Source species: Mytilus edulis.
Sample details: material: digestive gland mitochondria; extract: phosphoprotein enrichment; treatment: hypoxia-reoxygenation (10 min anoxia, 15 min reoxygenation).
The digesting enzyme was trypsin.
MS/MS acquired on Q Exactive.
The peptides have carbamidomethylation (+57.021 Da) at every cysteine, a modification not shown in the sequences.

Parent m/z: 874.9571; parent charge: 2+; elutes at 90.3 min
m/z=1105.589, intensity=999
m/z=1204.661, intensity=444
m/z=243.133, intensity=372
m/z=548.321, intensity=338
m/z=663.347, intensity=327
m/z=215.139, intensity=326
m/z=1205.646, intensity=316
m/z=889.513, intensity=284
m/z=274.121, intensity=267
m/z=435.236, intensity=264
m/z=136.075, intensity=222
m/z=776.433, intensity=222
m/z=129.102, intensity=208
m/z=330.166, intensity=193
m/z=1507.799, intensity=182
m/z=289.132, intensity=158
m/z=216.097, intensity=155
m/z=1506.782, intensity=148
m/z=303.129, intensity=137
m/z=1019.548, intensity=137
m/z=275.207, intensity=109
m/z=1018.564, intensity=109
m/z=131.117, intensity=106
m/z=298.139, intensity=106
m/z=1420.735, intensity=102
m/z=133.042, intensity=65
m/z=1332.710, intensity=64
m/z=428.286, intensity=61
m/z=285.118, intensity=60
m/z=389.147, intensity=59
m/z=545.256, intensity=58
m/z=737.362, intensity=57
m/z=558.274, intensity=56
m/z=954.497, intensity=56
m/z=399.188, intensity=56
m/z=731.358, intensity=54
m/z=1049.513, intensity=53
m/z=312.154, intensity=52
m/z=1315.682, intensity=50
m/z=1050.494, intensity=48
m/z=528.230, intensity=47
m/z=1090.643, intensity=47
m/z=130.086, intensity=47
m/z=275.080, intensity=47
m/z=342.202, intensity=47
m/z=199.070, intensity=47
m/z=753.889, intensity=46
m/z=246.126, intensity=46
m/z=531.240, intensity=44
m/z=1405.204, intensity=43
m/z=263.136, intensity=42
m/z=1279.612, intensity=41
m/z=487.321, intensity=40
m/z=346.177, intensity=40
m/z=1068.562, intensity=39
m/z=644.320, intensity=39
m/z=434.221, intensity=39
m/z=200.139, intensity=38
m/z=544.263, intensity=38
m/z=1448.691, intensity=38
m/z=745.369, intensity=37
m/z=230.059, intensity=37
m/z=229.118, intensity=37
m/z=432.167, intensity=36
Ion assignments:
y2 +KK	275.207
y3 +C	435.236
y4 +L	548.321
y5 +D	663.347
y6 +I	776.433
y7 +L	889.513
y8 +E	1018.564
y9 +S	1105.589
y10 +V	1204.661
y11 +Q	1332.710
y13 +SS	1506.782
y13++	753.889
b2 +LE	243.133
b3 +S	330.166
b5 +SQ	545.256
b6 +V	644.320
b7 +S	731.358
y1-H2O	129.102
y1-NH3	130.086
y11-NH3	1315.682
y13-NH3++	745.369
b3-H2O	312.154
b4-H2O	399.188
b5-NH3	528.230
b10-H2O	1068.562
a2	215.139
internal-SQ	216.097
internal-ID	229.118
internal-LC-CO	246.126
internal-LC	274.121
internal-SSQ-H2O	285.118
internal-CK	289.132
internal-SSQ	303.129
internal-LID	342.202
internal-DLC	389.147
C(cam) immonium	133.042
Peptide call: LESSQVSELIDLCKK (very strong)
Modified residues: only the fixed ones | Chemical formula: C74H129N19O27S | Calculated mass: 1747.9026 Da | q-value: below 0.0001 | Organism: Mytilus edulis | Neutral mass: 1747.900 Da | Order not shown by the fragments: L1-E2